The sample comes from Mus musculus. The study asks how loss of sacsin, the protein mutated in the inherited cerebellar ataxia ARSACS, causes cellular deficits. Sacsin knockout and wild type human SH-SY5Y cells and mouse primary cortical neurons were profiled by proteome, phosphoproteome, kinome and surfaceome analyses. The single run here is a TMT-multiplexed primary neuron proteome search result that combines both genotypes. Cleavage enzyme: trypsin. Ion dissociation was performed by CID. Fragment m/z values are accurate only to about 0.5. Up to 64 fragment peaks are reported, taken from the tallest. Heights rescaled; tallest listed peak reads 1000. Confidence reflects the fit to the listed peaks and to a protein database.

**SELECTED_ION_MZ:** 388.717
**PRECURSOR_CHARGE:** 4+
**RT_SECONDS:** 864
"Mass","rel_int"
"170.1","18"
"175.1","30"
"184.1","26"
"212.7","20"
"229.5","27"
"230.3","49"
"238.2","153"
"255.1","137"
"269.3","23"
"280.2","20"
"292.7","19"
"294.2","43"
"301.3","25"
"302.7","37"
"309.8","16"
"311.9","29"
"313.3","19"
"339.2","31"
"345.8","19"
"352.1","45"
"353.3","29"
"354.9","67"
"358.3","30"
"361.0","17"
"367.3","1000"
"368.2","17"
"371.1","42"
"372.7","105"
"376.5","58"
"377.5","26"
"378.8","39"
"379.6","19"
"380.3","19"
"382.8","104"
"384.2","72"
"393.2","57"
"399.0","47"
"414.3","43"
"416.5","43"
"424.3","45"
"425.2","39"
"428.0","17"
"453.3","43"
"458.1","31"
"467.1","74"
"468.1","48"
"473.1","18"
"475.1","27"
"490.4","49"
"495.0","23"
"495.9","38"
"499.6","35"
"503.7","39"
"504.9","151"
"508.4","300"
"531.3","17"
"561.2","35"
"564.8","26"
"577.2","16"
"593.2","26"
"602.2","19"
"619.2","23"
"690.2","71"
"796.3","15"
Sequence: (tmt)-HGIC(cam)VHENK(tmt) (0.99)
Mods: a TMT 6/10/11-plex tag on the N-terminus, carbamidomethylation on C4 and a TMT 6/10/11-plex tag on K9
Chemical formula: C61[13C]8H112N18[15N]2O18S
Intensity explained: 38%
Bonds covered: 5 of 8
Protein: Palmitoyltransferase ZDHHC13 (Zdhhc13, Q9CWU2)
Taxon: Mus musculus
Order not fixed by the main ion series: C4-V5, H6-E7, N8-K9
Interpreted peaks:
- 367.3: b1
- 368.2: b1 13C
- 378.8: y4++
- 424.3: b2
- 490.4: y2
- 508.4: y6++
- 564.8: y7++